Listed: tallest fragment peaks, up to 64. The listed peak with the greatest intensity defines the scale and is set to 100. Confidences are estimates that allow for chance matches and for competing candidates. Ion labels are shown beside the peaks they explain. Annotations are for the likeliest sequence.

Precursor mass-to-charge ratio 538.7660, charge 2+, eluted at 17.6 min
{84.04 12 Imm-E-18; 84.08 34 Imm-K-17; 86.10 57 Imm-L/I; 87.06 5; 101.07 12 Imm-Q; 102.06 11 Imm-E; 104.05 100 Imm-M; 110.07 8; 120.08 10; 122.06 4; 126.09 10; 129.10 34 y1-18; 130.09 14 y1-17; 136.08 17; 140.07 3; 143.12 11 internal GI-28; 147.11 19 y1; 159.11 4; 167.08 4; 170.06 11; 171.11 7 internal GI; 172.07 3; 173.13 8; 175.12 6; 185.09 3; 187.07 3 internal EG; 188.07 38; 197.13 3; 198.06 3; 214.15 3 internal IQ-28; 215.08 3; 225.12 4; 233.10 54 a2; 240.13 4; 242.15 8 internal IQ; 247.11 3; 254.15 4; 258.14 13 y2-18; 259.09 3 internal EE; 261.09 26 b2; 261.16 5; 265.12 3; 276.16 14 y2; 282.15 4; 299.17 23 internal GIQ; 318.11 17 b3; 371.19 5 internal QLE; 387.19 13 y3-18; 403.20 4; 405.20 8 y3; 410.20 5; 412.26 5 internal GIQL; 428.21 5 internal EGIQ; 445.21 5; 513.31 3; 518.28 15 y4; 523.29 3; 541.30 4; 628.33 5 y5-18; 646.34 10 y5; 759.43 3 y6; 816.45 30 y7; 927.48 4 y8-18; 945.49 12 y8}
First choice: MEGIQLEEK (0.99)
Modifications: none | Calculated mass: 1075.5220 Da | Precursor error: -4.2 ppm | Bonds covered: 8 of 8 | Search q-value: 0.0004 | Precursor neutral mass: 1075.517 Da

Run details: Organism: Plasmodium falciparum 3D7. The sample: strain: 3D7; genotype: PfMed31 HA-tagged; treatment: bait: PfMed31-HA. Enzyme used for proteolysis: trypsin. MS instrument: Q Exactive.